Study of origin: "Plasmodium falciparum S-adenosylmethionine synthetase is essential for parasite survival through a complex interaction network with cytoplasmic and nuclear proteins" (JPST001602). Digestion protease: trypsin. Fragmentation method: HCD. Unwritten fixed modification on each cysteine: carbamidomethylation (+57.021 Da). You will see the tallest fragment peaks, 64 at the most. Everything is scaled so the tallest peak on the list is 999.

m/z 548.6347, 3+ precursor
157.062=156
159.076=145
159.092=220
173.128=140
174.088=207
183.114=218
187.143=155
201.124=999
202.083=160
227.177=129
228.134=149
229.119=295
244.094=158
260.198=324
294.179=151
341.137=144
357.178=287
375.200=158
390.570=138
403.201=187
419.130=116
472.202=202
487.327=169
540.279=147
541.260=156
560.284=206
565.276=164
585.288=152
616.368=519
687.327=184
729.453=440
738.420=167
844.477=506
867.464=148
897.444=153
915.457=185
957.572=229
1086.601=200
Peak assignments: 260.198 = y2 +IK | 187.143 = y3^2 +L | 487.327 = y4 +N | 616.368 = y5 +E | 729.453 = y6 +I | 844.477 = y7 +D | 957.572 = y8 +L | 1086.601 = y9 +E | 202.083 = b2 +NS | 687.327 = b6 | 915.457 = b8 +LD | 540.279 = b5-18 | 541.260 = b5-17 | 897.444 = b8-18 | 174.088 = a2 | 201.124 = internal LD-28 | 227.177 = internal LI | 228.134 = internal NL | 229.119 = internal LD | 244.094 = internal EN | 357.178 = internal IEN | 472.202 = internal DIEN
Sequence: NSDKIELDIENLIK, probability 99%
Formula: C71H122N18O26 | Theoretical neutral mass: 1642.8778 Da | Precursor mass error: +2.7 ppm | Bonds covered: 9 of 13 | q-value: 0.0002 | Observed mass: 1642.882 Da | Order taken from the database: N1-S2, D3-I5, I13-K14